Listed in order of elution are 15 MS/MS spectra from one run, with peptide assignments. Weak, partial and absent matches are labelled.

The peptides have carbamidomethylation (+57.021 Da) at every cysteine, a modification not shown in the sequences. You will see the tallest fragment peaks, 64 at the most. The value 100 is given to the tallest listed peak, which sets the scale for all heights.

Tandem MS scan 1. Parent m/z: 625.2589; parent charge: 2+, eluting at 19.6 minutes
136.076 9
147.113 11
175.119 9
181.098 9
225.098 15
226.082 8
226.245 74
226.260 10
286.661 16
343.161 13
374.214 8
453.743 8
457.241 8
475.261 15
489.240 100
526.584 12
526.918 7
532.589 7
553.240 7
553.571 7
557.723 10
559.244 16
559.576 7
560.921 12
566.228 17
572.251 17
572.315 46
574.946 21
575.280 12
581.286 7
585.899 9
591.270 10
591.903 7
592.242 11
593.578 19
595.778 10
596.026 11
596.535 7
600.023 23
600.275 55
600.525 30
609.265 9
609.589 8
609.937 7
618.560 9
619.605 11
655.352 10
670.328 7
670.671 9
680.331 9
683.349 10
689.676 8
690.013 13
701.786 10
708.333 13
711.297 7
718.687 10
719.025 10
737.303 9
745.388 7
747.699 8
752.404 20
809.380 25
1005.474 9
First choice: SSS[Phospho]VTNM[Oxidation]SNVK
Confidence: tentative
Could also be: S[Phospho]SSVTNM[Oxidation]SNVK (doubtful); SS[Phospho]SVTNM[Oxidation]SNVK (doubtful)
Assignments under the best match:
- 147.113: y1 +K
- 708.333: y6
- 809.380: y7 +T
- 745.388: y7-CH4SO
- 489.240: y9-H3PO4²⁺
- 343.161: b4-H3PO4

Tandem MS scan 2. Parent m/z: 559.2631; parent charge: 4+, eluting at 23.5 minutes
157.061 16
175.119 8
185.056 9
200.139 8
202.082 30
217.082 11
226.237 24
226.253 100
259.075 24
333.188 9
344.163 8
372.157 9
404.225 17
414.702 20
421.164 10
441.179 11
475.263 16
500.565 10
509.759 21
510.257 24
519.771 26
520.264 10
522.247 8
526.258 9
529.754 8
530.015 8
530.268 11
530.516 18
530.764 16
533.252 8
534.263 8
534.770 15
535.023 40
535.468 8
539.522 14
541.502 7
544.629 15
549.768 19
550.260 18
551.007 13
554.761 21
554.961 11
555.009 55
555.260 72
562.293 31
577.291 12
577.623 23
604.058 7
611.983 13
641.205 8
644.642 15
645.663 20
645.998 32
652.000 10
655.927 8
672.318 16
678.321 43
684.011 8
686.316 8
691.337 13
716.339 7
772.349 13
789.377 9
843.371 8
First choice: SNTS[Phospho]DTRPRTPIHESAATGR
Confidence: tentative
Could also be: SNTSDTRPRT[Phospho]PIHESAATGR (doubtful); SNT[Phospho]SDTRPRTPIHESAATGR (doubtful); SNTSDT[Phospho]RPRTPIHESAATGR (doubtful)
Assignments under the best match:
- 175.119: y1 +R
- 333.188: y3 +TG
- 404.225: y4 +A
- 475.263: y5 +A
- 562.293: y6 +S
- 691.337: y7 +E
- 414.702: y8²⁺ +H
- 519.771: y10²⁺ +PI
- 644.642: y17³⁺
- 678.321: y18³⁺ +T
- 716.339: y19³⁺ +N
- 202.082: b2 +SN
- 772.349: b13²⁺
- 185.056: b2-NH3
- 549.768: b10-H3PO4²⁺
- 534.770: precursor-H3PO4⁴⁺
- 554.761: precursor-H2O⁴⁺
- 555.009: precursor-NH3⁴⁺
- 555.260: precursor-NH3⁴⁺ iso1

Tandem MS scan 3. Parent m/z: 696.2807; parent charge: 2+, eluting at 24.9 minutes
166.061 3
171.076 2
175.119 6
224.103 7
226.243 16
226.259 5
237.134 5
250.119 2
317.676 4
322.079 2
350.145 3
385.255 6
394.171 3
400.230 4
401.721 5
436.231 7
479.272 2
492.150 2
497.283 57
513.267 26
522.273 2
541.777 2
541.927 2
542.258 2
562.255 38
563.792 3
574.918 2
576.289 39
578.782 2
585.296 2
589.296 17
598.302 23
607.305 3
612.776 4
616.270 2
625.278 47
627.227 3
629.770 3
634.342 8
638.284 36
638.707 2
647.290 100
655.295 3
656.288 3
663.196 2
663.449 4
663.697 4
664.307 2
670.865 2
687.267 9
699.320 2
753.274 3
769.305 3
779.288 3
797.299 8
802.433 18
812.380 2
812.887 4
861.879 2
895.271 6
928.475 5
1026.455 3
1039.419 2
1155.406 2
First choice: S[Phospho]TPGS[Phospho]PAHPPGAR
Confidence: confident
Calculated monoisotopic mass: 1390.5432 Da; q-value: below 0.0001
Assignments:
- 175.119: y1 +R
- 400.230: y4 +PGA
- 497.283: y5 +P
- 634.342: y6 +H
- 317.676: y6²⁺
- 802.433: y8 +PA
- 401.721: y8²⁺
- 1026.455: y10 +GS[Phospho]
- 562.255: y11²⁺ +P
- 612.776: y12²⁺ +T
- 895.271: b8
- 436.231: y9-H3PO4²⁺
- 928.475: y10-H3PO4
- 513.267: y11-H3PO4²⁺
- 563.792: y12-H3PO4²⁺
- 171.076: b2-H3PO4
- 492.150: b5-H3PO4
- 797.299: b8-H3PO4
- 647.290: precursor-H3PO4²⁺
- 687.267: precursor-H2O²⁺
- 322.079: internal-PGS[Phospho]
- 627.227: internal-PGS[Phospho]PAH

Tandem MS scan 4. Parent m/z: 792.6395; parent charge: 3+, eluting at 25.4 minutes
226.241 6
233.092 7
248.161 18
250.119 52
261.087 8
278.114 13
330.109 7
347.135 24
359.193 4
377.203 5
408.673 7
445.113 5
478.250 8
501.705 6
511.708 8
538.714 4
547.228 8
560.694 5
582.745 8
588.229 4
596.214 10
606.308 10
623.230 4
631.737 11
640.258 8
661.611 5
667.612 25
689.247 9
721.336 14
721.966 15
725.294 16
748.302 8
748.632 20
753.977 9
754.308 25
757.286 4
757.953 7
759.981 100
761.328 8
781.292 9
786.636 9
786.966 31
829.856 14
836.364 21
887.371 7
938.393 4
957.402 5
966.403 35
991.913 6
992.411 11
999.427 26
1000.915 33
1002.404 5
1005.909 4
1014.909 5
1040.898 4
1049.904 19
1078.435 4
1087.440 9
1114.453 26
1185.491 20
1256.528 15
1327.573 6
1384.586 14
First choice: NYS[Phospho]GTDHHGAAADYDDQTETK
Confidence: confident
Calculated monoisotopic mass: 2374.8975 Da; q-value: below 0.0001
Assignments:
- 248.161: y2 +TK
- 377.203: y3 +E
- 478.250: y4 +T
- 606.308: y5 +Q
- 721.336: y6 +D
- 836.364: y7 +D
- 999.427: y8 +Y
- 1114.453: y9 +D
- 1185.491: y10 +A
- 1256.528: y11 +A
- 1327.573: y12 +A
- 1384.586: y13 +G
- 761.328: y14²⁺ +H
- 829.856: y15²⁺ +H
- 887.371: y16²⁺ +D
- 966.403: y18²⁺ +GT
- 1049.904: y19²⁺ +S[Phospho]
- 278.114: b2 +NY
- 445.113: b3 +S[Phospho]
- 560.694: b10²⁺
- 596.214: b11²⁺ +A
- 631.737: b12²⁺ +A
- 689.247: b13²⁺ +D
- 359.193: y3-H2O
- 957.402: y18-H2O²⁺
- 1000.915: y19-H3PO4²⁺
- 1040.898: y19-H2O²⁺
- 261.087: b2-NH3
- 347.135: b3-H3PO4
- 757.286: b7-H3PO4
- 511.708: b10-H3PO4²⁺
- 547.228: b11-H3PO4²⁺
- 582.745: b12-H3PO4²⁺
- 640.258: b13-H3PO4²⁺
- 250.119: a2
- 759.981: precursor-H3PO4³⁺
- 786.636: precursor-H2O³⁺
- 786.966: precursor-NH3³⁺

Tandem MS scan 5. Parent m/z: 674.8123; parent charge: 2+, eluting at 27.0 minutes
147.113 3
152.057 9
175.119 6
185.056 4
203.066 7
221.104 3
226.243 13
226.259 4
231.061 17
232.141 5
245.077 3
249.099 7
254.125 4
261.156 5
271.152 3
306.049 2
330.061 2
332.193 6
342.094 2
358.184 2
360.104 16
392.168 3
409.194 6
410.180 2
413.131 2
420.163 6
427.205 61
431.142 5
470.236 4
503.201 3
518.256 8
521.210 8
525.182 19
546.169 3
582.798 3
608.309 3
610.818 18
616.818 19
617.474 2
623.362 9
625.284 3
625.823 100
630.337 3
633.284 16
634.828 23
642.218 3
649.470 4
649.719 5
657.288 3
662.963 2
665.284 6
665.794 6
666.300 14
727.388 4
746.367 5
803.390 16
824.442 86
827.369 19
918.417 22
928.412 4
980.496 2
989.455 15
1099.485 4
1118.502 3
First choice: NRSS[Phospho]PPPPGGFR
Confidence: confident
Calculated monoisotopic mass: 1347.6085 Da; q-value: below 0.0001
Assignments:
- 175.119: y1 +R
- 630.337: y6
- 727.388: y7 +P
- 824.442: y8 +P
- 271.152: b2 +NR
- 358.184: b3 +S
- 525.182: b4 +S[Phospho]
- 980.496: y10-H3PO4
- 254.125: b2-NH3
- 427.205: b4-H3PO4
- 625.823: precursor-H3PO4²⁺
- 666.300: precursor-NH3²⁺

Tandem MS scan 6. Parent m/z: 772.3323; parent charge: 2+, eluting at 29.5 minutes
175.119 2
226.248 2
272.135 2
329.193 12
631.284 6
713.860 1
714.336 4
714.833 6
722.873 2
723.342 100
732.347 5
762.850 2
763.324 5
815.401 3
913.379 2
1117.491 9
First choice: unassigned

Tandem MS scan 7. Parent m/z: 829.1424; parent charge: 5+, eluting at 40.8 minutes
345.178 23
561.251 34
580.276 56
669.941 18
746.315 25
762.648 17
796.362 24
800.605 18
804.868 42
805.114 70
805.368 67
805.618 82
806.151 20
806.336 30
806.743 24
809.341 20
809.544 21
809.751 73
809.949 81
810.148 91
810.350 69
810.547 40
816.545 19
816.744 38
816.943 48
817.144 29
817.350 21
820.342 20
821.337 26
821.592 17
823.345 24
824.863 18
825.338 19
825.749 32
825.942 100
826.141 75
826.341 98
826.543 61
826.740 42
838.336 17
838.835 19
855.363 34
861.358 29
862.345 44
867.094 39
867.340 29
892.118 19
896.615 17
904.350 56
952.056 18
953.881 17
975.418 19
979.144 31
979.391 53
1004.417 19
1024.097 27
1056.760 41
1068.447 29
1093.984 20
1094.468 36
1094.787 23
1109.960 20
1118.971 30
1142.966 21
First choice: TKDTDGNEIGEETKDEQEDTVAEHS[Phospho]DHEENVTAM[Oxidation]GGK
Confidence: fairly confident
Calculated monoisotopic mass: 4140.6863 Da; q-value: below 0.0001
Assignments:
- 580.276: y6
- 904.350: y16²⁺
- 953.881: y17²⁺ +V
- 1004.417: y18²⁺ +T
- 669.941: y18³⁺
- 1056.760: y28³⁺
- 1094.468: y29³⁺ +I
- 345.178: b3 +TKD
- 561.251: b5 +TD
- 861.358: b8 +GNE
- 817.350: b15²⁺
- 855.363: y16-H3PO4²⁺
- 1109.960: b20-NH3²⁺
- 809.544: precursor-H3PO4⁵⁺
- 825.749: precursor-NH3⁵⁺
- 809.751: precursor-H3PO4⁵⁺ iso1
- 809.949: precursor-H3PO4⁵⁺ iso2
- 810.148: precursor-H3PO4⁵⁺ iso3

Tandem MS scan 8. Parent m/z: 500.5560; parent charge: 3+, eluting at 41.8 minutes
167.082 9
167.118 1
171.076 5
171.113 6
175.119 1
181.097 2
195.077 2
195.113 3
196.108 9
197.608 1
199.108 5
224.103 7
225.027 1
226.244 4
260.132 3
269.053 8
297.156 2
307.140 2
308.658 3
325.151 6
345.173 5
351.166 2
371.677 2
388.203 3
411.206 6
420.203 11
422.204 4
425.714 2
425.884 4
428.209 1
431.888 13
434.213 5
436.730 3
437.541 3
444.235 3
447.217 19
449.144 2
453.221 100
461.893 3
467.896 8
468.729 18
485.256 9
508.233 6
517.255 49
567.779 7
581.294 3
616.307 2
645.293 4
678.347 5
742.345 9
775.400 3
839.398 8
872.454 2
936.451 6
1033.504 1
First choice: TS[Phospho]PTPPPPHWM[Oxidation]R
Confidence: fairly confident
Could also be: T[Phospho]SPTPPPPHWM[Oxidation]R (doubtful)
Calculated monoisotopic mass: 1498.6428 Da
Assignments under the best match:
- 175.119: y1 +R
- 508.233: y3 +WM[Oxidation]
- 645.293: y4 +H
- 742.345: y5 +P
- 371.677: y5²⁺
- 839.398: y6 +P
- 420.203: y6²⁺
- 936.451: y7 +P
- 468.729: y7²⁺
- 1033.504: y8 +P
- 517.255: y8²⁺
- 567.779: y9²⁺ +T
- 616.307: y10²⁺ +P
- 411.206: y10³⁺
- 269.053: b2 +TS[Phospho]
- 444.235: y3-CH4SO
- 581.294: y4-CH4SO
- 678.347: y5-CH4SO
- 775.400: y6-CH4SO
- 388.203: y6-CH4SO²⁺
- 872.454: y7-CH4SO
- 436.730: y7-CH4SO²⁺
- 485.256: y8-CH4SO²⁺
- 171.076: b2-H3PO4
- 449.144: b4-H2O
- 467.896: precursor-H3PO4³⁺

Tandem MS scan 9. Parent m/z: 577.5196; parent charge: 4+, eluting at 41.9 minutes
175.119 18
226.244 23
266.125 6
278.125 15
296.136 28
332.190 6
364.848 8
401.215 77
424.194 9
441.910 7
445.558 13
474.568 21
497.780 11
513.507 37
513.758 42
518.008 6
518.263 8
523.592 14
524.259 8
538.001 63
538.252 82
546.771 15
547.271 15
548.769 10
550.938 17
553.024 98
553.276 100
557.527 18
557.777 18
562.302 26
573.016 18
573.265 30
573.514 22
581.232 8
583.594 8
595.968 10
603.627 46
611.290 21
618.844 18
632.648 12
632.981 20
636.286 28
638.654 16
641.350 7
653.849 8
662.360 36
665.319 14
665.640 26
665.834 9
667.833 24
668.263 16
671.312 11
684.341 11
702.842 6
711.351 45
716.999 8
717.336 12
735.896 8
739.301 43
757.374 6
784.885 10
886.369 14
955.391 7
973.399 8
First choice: SAHQEDAFSLETRPRT[Phospho]PER
Confidence: leaning
Could also be: SAHQEDAFSLET[Phospho]RPRTPER (doubtful)
Assignments under the best match:
- 175.119: y1 +R
- 401.215: y3 +PE
- 546.771: y8²⁺
- 364.848: y8³⁺
- 611.290: y9²⁺ +E
- 667.833: y10²⁺ +L
- 445.558: y10³⁺
- 711.351: y11²⁺ +S
- 474.568: y11³⁺
- 784.885: y12²⁺ +F
- 523.592: y12³⁺
- 547.271: y13³⁺ +A
- 671.312: y16³⁺ +QED
- 716.999: y17³⁺ +H
- 538.001: y17⁴⁺
- 296.136: b3 +SAH
- 424.194: b4 +Q
- 668.263: b6 +ED
- 739.301: b7 +A
- 886.369: b8 +F
- 973.399: b9 +S
- 636.286: b16³⁺
- 497.780: y8-H3PO4²⁺
- 538.252: y8-NH3²⁺
- 562.302: y9-H3PO4²⁺
- 618.844: y10-H3PO4²⁺
- 662.360: y11-H3PO4²⁺
- 702.842: y11-NH3²⁺
- 735.896: y12-H3PO4²⁺
- 278.125: b3-H2O
- 955.391: b9-H2O
- 553.024: precursor-H3PO4⁴⁺
- 573.016: precursor-H2O⁴⁺
- 573.265: precursor-NH3⁴⁺
- 266.125: internal-HQ
- 553.276: precursor-H3PO4⁴⁺ iso1
- 573.514: precursor-NH3⁴⁺ iso1
- 717.336: y17³⁺ iso1

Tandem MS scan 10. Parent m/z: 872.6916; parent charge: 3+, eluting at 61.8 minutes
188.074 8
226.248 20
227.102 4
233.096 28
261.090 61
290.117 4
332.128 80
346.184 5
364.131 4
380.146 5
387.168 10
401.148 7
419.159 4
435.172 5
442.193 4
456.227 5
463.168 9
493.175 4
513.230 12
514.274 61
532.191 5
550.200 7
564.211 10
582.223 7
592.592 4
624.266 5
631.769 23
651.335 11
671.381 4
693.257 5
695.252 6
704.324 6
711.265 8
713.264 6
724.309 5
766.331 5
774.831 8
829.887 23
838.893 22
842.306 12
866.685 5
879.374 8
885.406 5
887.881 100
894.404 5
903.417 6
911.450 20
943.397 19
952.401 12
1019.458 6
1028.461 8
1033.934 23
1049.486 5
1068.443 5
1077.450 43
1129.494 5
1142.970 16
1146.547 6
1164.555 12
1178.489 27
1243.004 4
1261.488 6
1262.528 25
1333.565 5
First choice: MEAMSYEPETNAPSS[Phospho]PYHPAGNR
Confidence: fairly confident
Could also be: MEAMSYEPETNAPS[Phospho]SPYHPAGNR (doubtful)
Calculated monoisotopic mass: 2615.0458 Da
Assignments under the best match:
- 346.184: y3 +GNR
- 514.274: y5 +PA
- 651.335: y6 +H
- 911.450: y8 +PY
- 456.227: y8²⁺
- 1262.528: y11 +PSS[Phospho]
- 631.769: y11²⁺
- 1333.565: y12 +A
- 724.309: y13²⁺ +N
- 774.831: y14²⁺ +T
- 887.881: y16²⁺ +PE
- 952.401: y17²⁺ +E
- 1033.934: y18²⁺ +Y
- 1077.450: y19²⁺ +S
- 1142.970: y20²⁺ +M
- 1178.489: y21²⁺ +A
- 1243.004: y22²⁺ +E
- 261.090: b2 +ME
- 332.128: b3 +A
- 463.168: b4 +M
- 550.200: b5 +S
- 713.264: b6 +Y
- 842.306: b7 +E
- 1164.555: y11-H3PO4
- 838.893: y16-H3PO4²⁺
- 879.374: y16-NH3²⁺
- 903.417: y17-H3PO4²⁺
- 943.397: y17-H2O²⁺
- 1028.461: y19-H3PO4²⁺
- 1068.443: y19-H2O²⁺
- 1129.494: y21-H3PO4²⁺
- 532.191: b5-H2O
- 695.252: b6-H2O
- 233.096: a2
- 435.172: a4
- 866.685: precursor-H2O³⁺
- 227.102: internal-EP
- 290.117: internal-AMS
- 380.146: internal-SYE
- 419.159: internal-EAMS
- 442.193: internal-PETN
- 513.230: internal-PETNA

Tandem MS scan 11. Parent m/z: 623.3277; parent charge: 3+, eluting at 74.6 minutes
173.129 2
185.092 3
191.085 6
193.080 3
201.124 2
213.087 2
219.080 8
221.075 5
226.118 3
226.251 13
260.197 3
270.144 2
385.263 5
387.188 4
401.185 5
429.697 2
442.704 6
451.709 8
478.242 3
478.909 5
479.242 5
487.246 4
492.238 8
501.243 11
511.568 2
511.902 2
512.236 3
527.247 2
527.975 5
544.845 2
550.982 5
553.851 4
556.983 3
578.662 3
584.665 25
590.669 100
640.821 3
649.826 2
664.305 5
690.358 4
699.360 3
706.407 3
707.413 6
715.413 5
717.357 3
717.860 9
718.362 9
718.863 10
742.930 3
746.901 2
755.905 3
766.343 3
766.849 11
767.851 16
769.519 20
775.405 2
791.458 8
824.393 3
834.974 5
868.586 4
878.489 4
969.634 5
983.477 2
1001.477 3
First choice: [Acetyl]-S[Phospho]TKGEHHTVPLSVLLK
Confidence: leaning
Could also be: [Acetyl]-ST[Phospho]KGEHHTVPLSVLLK (doubtful)
Assignments under the best match:
- 260.197: y2 +LK
- 769.519: y7
- 385.263: y7²⁺
- 868.586: y8 +V
- 969.634: y9 +T
- 553.851: y10²⁺ +H
- 715.413: y13²⁺ +GEH
- 544.845: y10-H2O²⁺
- 706.407: y13-H2O²⁺
- 213.087: b2-H3PO4
- 527.247: b5-H3PO4
- 664.305: b6-H3PO4
- 401.185: b7-H3PO4²⁺
- 451.709: b8-H3PO4²⁺
- 1001.477: b9-H3PO4
- 501.243: b9-H3PO4²⁺
- 649.826: b12-H3PO4²⁺
- 699.360: b13-H3PO4²⁺
- 755.905: b14-H3PO4²⁺
- 590.669: precursor-H3PO4³⁺
- 173.129: internal-TV-CO
- 201.124: internal-TV

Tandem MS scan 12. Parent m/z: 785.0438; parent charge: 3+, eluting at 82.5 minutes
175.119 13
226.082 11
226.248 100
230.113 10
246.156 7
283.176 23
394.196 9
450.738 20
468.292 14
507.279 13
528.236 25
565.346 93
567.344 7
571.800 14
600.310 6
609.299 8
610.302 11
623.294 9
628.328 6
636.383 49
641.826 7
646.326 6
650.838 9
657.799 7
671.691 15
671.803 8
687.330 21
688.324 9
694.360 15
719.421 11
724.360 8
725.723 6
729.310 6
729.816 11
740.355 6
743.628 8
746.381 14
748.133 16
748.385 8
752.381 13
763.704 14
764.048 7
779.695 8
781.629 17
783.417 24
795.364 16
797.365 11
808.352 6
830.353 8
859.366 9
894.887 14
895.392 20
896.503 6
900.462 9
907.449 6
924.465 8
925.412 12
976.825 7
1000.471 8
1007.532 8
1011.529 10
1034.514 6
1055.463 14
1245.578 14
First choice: SSS[Phospho]PEKEKFEIDLM[Oxidation]APPPVR
Confidence: tentative
Could also be: S[Phospho]SSPEKEKFEIDLM[Oxidation]APPPVR (doubtful); SS[Phospho]SPEKEKFEIDLM[Oxidation]APPPVR (doubtful)
Assignments under the best match:
- 175.119: y1 +R
- 468.292: y4 +PPV
- 565.346: y5 +P
- 283.176: y5²⁺
- 636.383: y6 +A
- 783.417: y7 +M[Oxidation]
- 896.503: y8 +L
- 1011.529: y9 +D
- 671.803: b11²⁺
- 729.310: b12²⁺ +D
- 859.366: b14²⁺ +LM[Oxidation]
- 894.887: b15²⁺ +A
- 719.421: y7-CH4SO
- 752.381: precursor-H3PO4³⁺
- 729.816: b12²⁺ iso1
- 895.392: b15²⁺ iso1

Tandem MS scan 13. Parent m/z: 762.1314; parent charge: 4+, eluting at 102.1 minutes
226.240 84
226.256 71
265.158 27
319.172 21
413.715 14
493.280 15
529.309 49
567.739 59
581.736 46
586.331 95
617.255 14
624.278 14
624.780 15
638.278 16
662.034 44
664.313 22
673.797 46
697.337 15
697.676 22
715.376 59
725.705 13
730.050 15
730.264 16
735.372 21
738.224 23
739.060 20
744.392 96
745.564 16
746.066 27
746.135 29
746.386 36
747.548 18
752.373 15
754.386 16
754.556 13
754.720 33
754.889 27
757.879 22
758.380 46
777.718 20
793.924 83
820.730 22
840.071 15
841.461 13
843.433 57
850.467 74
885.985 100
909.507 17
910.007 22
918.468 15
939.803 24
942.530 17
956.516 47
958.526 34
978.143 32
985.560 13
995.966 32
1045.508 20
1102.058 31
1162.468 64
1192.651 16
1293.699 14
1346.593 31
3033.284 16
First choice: IDM[Oxidation]GCHIDGFIALVGHTHVLQEGPLSGR
Confidence: confident
Calculated monoisotopic mass: 3044.4960 Da; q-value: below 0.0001
Assignments:
- 319.172: y3 +SGR
- 529.309: y5 +PL
- 265.158: y5²⁺
- 586.331: y6 +G
- 715.376: y7 +E
- 843.433: y8 +Q
- 956.516: y9 +L
- 1192.651: y11 +HV
- 1293.699: y12 +T
- 744.392: y14²⁺ +GH
- 793.924: y15²⁺ +V
- 850.467: y16²⁺ +L
- 885.985: y17²⁺ +A
- 942.530: y18²⁺ +I
- 939.803: y26³⁺
- 978.143: y27³⁺ +D
- 730.264: b6
- 1162.468: b10
- 581.736: b10²⁺
- 638.278: b11²⁺ +I
- 1346.593: b12 +A
- 673.797: b12²⁺
- 995.966: b18²⁺
- 664.313: b18³⁺
- 1045.508: b19²⁺ +V
- 697.337: b19³⁺
- 777.718: b21³⁺ +LQ
- 820.730: b22³⁺ +E
- 841.461: y16-H2O²⁺
- 746.135: precursor-CH4SO⁴⁺
- 757.879: precursor-NH3⁴⁺
- 697.676: b19³⁺ iso1
- 746.386: precursor-CH4SO⁴⁺ iso1

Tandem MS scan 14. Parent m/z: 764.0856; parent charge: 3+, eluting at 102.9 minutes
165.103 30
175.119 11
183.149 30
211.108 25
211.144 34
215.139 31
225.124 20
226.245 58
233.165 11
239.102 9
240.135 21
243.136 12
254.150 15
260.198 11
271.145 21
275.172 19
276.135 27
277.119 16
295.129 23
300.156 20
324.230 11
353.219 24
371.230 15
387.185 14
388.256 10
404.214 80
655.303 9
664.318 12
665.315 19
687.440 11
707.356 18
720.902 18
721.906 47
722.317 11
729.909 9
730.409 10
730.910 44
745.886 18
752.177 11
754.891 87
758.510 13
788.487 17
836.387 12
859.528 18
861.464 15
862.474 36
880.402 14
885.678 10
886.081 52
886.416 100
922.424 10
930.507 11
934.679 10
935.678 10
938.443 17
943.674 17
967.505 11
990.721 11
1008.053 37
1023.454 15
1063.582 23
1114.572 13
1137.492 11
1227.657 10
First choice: FQGVVEHGLFLGM[Oxidation]ATSVIIAGK
Confidence: fairly confident
Calculated monoisotopic mass: 2289.2191 Da; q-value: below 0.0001
Assignments:
- 275.172: y3 +AGK
- 388.256: y4 +I
- 687.440: y7 +SVI
- 788.487: y8 +T
- 859.528: y9 +A
- 1063.582: y11 +GM[Oxidation]
- 1008.053: y20²⁺
- 276.135: b2 +FQ
- 967.505: b9
- 1114.572: b10 +F
- 1227.657: b11 +L
- 371.230: y4-NH3
- 707.356: b13-H2O²⁺

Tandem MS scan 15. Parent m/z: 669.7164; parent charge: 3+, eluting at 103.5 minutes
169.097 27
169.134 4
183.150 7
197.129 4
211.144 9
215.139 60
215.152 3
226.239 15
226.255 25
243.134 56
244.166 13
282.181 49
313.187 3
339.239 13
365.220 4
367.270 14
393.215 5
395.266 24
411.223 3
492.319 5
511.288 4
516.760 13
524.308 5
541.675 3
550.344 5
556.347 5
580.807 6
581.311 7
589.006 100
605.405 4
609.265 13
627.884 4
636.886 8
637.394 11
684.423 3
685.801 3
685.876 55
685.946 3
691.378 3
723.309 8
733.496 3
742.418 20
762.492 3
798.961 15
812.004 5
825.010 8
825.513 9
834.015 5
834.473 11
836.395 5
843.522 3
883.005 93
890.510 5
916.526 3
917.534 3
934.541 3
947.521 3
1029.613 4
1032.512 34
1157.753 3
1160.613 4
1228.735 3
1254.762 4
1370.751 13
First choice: IEPALLPIKPVLNPTS[Phospho]PK
Confidence: fairly confident
Calculated monoisotopic mass: 2006.1217 Da
Assignments:
- 244.166: y2 +PK
- 609.265: y5 +PTS[Phospho]
- 723.309: y6 +N
- 836.395: y7 +L
- 1032.512: y9 +PV
- 516.760: y9²⁺
- 1160.613: y10 +K
- 580.807: y10²⁺
- 1370.751: y12 +PI
- 685.876: y12²⁺
- 742.418: y13²⁺ +L
- 798.961: y14²⁺ +L
- 834.473: y15²⁺ +A
- 883.005: y16²⁺ +P
- 589.006: y16³⁺
- 947.521: y17²⁺ +E
- 243.134: b2 +IE
- 411.223: b4 +PA
- 524.308: b5 +L
- 637.394: b6 +L
- 313.187: y3-H3PO4
- 511.288: y5-H3PO4
- 934.541: y9-H3PO4
- 636.886: y12-H3PO4²⁺
- 834.015: y16-H3PO4²⁺
- 393.215: b4-H2O
- 215.139: a2
- 169.097: internal-PA
- 169.134: internal-PV-CO
- 183.150: internal-LP-CO
- 197.129: internal-PV
- 211.144: internal-LP
- 282.181: internal-PAL
- 339.239: internal-PIK
- 395.266: internal-PALL
- 492.319: internal-PALLP
- 605.405: internal-PALLPI
- 581.311: y10²⁺ iso1

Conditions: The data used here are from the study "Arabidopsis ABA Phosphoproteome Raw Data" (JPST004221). The biological source of the sample is Arabidopsis thaliana. Sample details: strain: Col-0; genotype: wild type; material: shoot; treatment: abscisic acid (ABA); dose: 50 µM; time: 90 min; extract: phosphopeptide enrichment (HAMMOC). The digestion used trypsin. MS/MS on Q Exactive, fragmentation by HCD.